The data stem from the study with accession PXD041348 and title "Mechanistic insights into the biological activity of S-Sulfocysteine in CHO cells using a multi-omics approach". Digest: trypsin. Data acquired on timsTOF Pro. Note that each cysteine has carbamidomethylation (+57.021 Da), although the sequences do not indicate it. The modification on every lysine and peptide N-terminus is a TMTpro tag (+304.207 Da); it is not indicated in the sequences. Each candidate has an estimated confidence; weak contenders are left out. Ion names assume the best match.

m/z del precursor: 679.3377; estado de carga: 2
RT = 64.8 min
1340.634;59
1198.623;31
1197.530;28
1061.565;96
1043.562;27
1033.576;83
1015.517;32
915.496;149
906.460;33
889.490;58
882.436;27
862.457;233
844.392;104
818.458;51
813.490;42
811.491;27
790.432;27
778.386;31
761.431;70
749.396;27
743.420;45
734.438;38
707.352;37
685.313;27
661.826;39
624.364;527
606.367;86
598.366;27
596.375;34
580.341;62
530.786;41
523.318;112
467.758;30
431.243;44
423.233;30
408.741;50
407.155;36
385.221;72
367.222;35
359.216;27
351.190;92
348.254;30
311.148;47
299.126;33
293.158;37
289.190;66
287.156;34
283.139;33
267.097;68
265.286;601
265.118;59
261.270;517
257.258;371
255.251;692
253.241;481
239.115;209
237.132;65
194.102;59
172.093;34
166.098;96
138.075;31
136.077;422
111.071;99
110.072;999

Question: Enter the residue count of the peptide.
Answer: Length: 9 residues.

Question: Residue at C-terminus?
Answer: D, aspartate.

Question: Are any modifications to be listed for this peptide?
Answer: Modifications to report: none.

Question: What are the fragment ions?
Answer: 523.318 is b2+, 624.364 is b3+, 1061.565 is b7+, 407.155 is y3-H2O+, 915.496 is b6-H2O+, 1043.562 is b7-H2O+, 348.254 is a1+, 596.375 is a3+, 1033.576 is a7+, 110.072 is H immonium, 136.077 is Y immonium

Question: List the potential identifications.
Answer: AFTHTAQYD (98%)